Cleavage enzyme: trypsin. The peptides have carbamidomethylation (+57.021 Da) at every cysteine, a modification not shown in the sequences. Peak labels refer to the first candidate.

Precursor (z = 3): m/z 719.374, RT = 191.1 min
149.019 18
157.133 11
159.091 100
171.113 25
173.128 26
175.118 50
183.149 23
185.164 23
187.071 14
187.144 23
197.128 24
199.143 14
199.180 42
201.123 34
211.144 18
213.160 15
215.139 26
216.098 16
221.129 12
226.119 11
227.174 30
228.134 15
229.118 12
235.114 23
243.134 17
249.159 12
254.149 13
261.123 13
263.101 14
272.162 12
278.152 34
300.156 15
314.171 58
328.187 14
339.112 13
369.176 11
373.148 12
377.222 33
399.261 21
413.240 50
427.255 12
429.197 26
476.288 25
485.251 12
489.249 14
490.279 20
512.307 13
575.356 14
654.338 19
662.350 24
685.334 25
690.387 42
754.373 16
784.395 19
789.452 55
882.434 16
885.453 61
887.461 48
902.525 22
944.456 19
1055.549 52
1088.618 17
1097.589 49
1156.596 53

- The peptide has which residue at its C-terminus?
  Lysine, written K.

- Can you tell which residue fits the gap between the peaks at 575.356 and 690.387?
  The gap equals 115.031 and corresponds to aspartate (D), which has a residue mass of 115.027.

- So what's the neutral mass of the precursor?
  Subtract 1.00728 from the m/z and multiply the result by 3: 2155.100 Da.

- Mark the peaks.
  159.09 immonium W; 261.12 y2-NH3; 278.15 y2; 300.16 GEI internal; 314.17 VDV internal; 328.19 IVD internal; 369.18 b6-NH3^2; 373.15 WGE internal; 377.22 y3; 413.24 VDVV internal; 427.26 IVDV internal; 476.29 y4; 575.36 y5; 690.39 y6; 754.37 b6; 789.45 y7; 882.43 b7; 902.53 y8; 1088.62 y10

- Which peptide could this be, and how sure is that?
  LKDFYSQWGEIVDVVVMK [confident, 99%]

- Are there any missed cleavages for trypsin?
  Total missed: 1 (after K2).

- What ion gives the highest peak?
  m/z 159.091, ion immonium W, the immonium ion of tryptophan.

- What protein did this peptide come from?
  Putative heterogeneous nuclear ribonucleoprotein (A0A3Q0KG14), residues 33 to 50.